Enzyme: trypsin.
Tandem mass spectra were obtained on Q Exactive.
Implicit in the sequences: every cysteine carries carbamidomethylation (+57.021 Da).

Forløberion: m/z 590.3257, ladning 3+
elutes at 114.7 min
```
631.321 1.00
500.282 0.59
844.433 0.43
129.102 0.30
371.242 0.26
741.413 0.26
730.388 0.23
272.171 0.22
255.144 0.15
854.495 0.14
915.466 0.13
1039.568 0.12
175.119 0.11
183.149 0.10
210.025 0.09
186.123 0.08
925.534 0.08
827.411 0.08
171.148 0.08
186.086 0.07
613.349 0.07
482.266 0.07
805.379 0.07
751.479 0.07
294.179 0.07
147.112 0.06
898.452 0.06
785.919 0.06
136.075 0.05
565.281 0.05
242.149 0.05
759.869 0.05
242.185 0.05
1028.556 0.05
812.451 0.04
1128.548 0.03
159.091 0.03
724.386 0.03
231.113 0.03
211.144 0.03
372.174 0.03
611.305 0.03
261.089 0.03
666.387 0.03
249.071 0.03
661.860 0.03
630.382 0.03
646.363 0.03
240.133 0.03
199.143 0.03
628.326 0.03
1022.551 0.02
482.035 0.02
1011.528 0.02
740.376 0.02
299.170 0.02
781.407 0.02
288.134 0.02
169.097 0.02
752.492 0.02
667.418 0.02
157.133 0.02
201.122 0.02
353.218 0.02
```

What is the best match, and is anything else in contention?
LKEELQLANVMEVPR (confidence 98%)

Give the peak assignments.
y1 at 175.12, internal-AN at 186.09, y3++ at 186.12, internal-VM at 231.11, internal-LQ at 242.15, b2 at 242.19, y2-NH3 at 255.14, internal-ME at 261.09, y2 at 272.17, internal-LAN at 299.17, b3-H2O at 353.22, y3 at 371.24, internal-EEL at 372.17, y4 at 500.28, b5 at 613.35, y5 at 631.32, b6-NH3 at 724.39, y6 at 730.39, b6 at 741.41, y7-NH3 at 827.41, y7 at 844.43, b7 at 854.50, y8-NH3 at 898.45, y8 at 915.47, b8 at 925.53, y9-NH3 at 1011.53, b9-NH3 at 1022.55, y9 at 1028.56, b9 at 1039.57

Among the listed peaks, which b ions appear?
b2, b5, b6, b7, b8 and b9.

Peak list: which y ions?
y1, y2, y3, y4, y5, y6, y7, y8 and y9.

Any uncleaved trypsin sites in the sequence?
1, after K2.